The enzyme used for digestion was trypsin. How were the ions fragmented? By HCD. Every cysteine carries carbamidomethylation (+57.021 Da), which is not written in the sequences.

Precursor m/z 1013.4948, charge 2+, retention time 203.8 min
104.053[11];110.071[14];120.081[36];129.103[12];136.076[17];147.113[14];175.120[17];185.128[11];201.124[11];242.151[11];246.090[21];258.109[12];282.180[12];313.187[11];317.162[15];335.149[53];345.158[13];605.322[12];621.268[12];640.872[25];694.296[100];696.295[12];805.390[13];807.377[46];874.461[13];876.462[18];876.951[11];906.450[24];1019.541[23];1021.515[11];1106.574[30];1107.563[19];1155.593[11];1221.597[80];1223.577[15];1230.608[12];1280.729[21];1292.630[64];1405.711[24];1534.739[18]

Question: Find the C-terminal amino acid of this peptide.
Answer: Arginine, written R.

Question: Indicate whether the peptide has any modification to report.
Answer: Yes - deamidation on N9.

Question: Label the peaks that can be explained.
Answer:
ion	m/z
y1 +R	175.120
y2 +C	335.149
y5 +PFD	694.296
y6 +L	807.377
y7 +V	906.450
y8 +I	1019.541
y9 +S	1106.574
y10 +N[Deamidated]	1221.597
y11 +A	1292.630
y12 +L	1405.711
y13 +E	1534.739
b3 +GGM	246.090
b4 +V	345.158
b6 +FE	621.268
b8 +LA	805.390
a4	317.162
int. LA	185.128
int. SI	201.124
M immonium	104.053
F immonium	120.081

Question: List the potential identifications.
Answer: GGMVFELAN[Deamidated]SIVLPFDCR
Estimated probability: 0.99